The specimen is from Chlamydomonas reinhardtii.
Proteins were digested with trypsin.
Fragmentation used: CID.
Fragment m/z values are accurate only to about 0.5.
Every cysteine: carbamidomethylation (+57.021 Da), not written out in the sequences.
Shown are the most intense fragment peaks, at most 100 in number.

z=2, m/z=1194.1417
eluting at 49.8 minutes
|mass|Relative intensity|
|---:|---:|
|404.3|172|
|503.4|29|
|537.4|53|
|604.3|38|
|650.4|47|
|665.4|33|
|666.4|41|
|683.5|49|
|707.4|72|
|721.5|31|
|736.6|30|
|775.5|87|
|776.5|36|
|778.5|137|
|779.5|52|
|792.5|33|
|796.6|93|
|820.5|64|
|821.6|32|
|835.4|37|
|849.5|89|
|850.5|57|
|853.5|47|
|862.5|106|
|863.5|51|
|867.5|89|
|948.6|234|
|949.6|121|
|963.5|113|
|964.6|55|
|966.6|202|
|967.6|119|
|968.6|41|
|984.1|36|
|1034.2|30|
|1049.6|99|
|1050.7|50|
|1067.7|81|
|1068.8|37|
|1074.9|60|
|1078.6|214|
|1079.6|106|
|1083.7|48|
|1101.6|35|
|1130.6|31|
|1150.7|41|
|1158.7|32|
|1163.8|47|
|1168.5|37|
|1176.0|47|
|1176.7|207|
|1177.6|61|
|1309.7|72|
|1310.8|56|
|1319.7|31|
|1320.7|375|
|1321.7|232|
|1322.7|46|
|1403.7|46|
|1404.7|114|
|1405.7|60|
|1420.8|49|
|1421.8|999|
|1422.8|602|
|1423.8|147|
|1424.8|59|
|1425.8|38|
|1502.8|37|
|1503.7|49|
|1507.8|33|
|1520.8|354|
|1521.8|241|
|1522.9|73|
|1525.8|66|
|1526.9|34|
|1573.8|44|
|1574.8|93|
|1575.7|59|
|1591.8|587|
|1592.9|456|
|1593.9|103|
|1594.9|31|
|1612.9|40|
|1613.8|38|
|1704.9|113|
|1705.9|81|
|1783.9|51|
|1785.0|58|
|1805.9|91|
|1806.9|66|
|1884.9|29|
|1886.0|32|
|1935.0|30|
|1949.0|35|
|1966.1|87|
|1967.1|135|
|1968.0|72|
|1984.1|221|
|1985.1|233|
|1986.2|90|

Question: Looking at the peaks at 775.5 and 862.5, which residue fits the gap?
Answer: The residue mass of serine (S) is 87.0, which matches the gap of 87.0.

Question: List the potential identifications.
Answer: GVLALQTIAVTNQDTSGNTVTVGK
Chance of being right: 0.99

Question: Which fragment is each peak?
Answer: y4 = 404.3, y5 = 503.4, y6 = 604.3, y8 = 775.5, y9 = 862.5, y10 = 963.5, y11 = 1078.6, y13 = 1320.7, y14 = 1421.8, y15 = 1520.8, y16 = 1591.8, y17 = 1704.9, y18 = 1805.9, b7 = 683.5, b9 = 867.5, b10 = 966.6, b11 = 1067.7, b13 = 1309.7, b14 = 1424.8, b15 = 1525.8, b16 = 1612.9, b18 = 1783.9, b19 = 1884.9, b20 = 1984.1, y14-18 = 1403.7, y14-17 = 1404.7, y15-18 = 1502.8, y15-17 = 1503.7, y16-18 = 1573.8, y16-17 = 1574.8, b7-18 = 665.4, b7-17 = 666.4, b8-18 = 778.5, b9-18 = 849.5, b10-18 = 948.6, b11-18 = 1049.6, b12-18 = 1163.8, b15-18 = 1507.8, b20-18 = 1966.1, b20-17 = 1967.1, b8 or y16^2+ = 796.6, y8 13C = 776.5, y9 13C = 863.5, y10 13C = 964.6, b11 13C = 1068.8, y11 13C = 1079.6, b13 13C = 1310.8, y13 13C = 1321.7, y14-17 13C = 1405.7, y14 13C = 1422.8, b14 13C = 1425.8, y15 13C = 1521.8, b15 13C = 1526.9, y16-17 13C = 1575.7, y16 13C = 1592.9, b16 13C = 1613.8, y17 13C = 1705.9, b18 13C = 1785.0, y18 13C = 1806.9, b19 13C = 1886.0, b20-17 13C = 1968.0, b20 13C = 1985.1

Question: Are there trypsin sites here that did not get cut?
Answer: No.